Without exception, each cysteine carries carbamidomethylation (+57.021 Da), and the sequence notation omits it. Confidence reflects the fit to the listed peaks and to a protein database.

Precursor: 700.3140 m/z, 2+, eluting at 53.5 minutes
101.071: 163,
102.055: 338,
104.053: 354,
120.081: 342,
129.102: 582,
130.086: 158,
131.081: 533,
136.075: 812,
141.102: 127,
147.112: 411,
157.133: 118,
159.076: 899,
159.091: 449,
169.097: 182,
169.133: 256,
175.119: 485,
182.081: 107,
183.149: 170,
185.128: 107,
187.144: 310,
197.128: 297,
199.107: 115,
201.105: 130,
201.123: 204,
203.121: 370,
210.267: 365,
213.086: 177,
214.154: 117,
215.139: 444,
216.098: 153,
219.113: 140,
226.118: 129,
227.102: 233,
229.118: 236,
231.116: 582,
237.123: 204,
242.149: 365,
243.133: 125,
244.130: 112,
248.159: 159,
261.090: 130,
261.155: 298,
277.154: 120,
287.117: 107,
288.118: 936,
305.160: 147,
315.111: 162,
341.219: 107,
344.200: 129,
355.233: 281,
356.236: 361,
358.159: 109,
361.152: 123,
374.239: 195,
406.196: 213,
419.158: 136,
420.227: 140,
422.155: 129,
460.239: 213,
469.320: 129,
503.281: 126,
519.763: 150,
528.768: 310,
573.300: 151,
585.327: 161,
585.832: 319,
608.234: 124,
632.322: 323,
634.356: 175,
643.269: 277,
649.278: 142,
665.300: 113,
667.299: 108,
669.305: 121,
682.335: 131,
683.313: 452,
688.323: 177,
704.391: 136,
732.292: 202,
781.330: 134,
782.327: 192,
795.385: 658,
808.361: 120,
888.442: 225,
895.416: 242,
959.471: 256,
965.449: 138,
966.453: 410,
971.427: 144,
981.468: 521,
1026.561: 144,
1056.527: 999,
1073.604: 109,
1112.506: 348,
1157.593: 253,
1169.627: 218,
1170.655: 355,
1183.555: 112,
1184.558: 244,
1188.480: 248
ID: SAEMWYEEINK
Probability correct: 0.99
Other candidates: none close
Modifications: none; Calculated monoisotopic mass: 1398.6126 Da; Precursor mass error: +0.6 ppm; Intensity explained: 33%; Cleavages seen: 9 of 10; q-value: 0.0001; Precursor neutral mass: 1398.613 Da
What each peak is:
y1: 147.112
y2: 261.155
y3: 374.239
y4: 503.281
y5: 632.322
y6: 795.385
y7: 981.468
y8: 1112.506
b2: 159.076
b3: 288.118
b4: 419.158
y1-H2O: 129.102
y1-NH3: 130.086
y2-NH3: 244.130
a2: 131.081
YEE internal: 422.155
WYEE internal: 608.234
immonium E: 102.055
immonium M: 104.053
immonium Y: 136.075
immonium W: 159.091

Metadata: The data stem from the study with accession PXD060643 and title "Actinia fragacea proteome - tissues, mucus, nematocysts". Species sampled: Actinia fragacea. Sample conditions: material: nematocysts; extract: SDT buffer protein extract, trypsin digest. For digestion, trypsin was used. Acquisition was done on Q Exactive HF.